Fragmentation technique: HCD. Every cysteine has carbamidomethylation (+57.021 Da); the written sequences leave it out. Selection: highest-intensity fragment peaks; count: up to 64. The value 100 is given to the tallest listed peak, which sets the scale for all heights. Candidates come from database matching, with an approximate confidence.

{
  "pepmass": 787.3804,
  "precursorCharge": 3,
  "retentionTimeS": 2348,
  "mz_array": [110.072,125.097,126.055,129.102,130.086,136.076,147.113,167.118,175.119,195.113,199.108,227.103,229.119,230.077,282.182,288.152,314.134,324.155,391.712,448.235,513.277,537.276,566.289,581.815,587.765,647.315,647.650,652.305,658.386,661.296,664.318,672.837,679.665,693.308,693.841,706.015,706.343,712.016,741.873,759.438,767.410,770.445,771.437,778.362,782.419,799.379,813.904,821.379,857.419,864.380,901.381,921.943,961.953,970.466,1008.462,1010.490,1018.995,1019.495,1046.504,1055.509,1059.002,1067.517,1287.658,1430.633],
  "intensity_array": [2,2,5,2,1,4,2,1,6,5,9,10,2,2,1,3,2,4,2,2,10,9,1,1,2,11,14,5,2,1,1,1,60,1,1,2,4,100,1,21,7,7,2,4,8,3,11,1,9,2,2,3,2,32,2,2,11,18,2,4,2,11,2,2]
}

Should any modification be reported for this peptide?
No reportable modification.

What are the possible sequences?
1. PEPPPESPGQPNLRPDDSAFGR | 0.99

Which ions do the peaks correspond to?
175.119 y(1), 199.108 a(2), 227.103 b(2), 314.134 internal PES, 324.155 b(3), 537.276 y(5), 652.305 y(6), 664.318 y(12)-17^2, 672.837 y(12)^2, 679.665 y(19)^3, 712.016 y(20)^3, 813.904 y(15)^2, 857.419 y(16)^2, 864.380 y(8), 921.943 y(17)^2, 961.953 y(18)-17^2, 970.466 y(18)^2, 1010.490 y(19)-17^2, 1018.995 y(19)^2, 1019.495 y(19)^2 M+1, 1059.002 y(20)-17^2, 1067.517 y(20)^2